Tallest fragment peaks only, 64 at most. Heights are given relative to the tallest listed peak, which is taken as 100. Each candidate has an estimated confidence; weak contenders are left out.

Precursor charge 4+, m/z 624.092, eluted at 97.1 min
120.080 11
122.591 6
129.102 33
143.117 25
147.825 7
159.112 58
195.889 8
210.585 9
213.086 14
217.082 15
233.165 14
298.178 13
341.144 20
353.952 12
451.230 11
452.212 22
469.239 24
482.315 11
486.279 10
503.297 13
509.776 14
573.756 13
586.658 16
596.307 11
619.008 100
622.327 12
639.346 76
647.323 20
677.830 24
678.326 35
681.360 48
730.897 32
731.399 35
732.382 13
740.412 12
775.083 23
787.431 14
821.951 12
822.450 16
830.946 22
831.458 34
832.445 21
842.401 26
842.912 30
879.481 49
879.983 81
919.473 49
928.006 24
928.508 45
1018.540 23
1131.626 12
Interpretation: AVKPDQPPSIVTELVSGKEEIEK, 0.99
Formula: C110H185N27O38; Calculated monoisotopic mass: 2492.3374 Da; Observed mass: 2492.339 Da; Residues the ladder does not order: A1-V2, P4-Q6, T12-E13, G17-K18, E19-K23
Explained peaks:
120.080 11 unassigned
122.591 6 unassigned
129.102 33 y1-H2O
143.117 25 a2
147.825 7 unassigned
159.112 58 unassigned
195.889 8 unassigned
210.585 9 unassigned
213.086 14 internal-PD
217.082 15 unassigned
233.165 14 unassigned
298.178 13 internal-PSI
341.144 20 internal-PDQ
353.952 12 unassigned
451.230 11 y8-H2O^2
452.212 22 unassigned
469.239 24 internal-KPDQ
482.315 11 unassigned
486.279 10 unassigned
503.297 13 unassigned
509.776 14 y9^2
573.756 13 unassigned
586.658 16 y16^3
596.307 11 unassigned
619.008 100 y17^3
622.327 12 b6-NH3
639.346 76 b6
647.323 20 y5
677.830 24 unassigned
678.326 35 unassigned
681.360 48 y12^2
730.897 32 y13^2
731.399 35 y13^2+i
732.382 13 y20^3
740.412 12 unassigned
775.083 23 y21^3
787.431 14 y14^2
821.951 12 y15-H2O^2
822.450 16 b16-H2O^2
830.946 22 y15^2
831.458 34 b16^2
832.445 21 y7
842.401 26 unassigned
842.912 30 unassigned
879.481 49 y16^2
879.983 81 y16^2+i
919.473 49 y8
928.006 24 y17^2
928.508 45 y17^2+i
1018.540 23 y9
1131.626 12 y10

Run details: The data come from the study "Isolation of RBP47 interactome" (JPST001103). The sample is from Arabidopsis thaliana. The sample: material: leaf; extract: anti-GFP immunoprecipitate, on-bead tryptic digest. Proteolysis was carried out with trypsin. The data come from LTQ Orbitrap.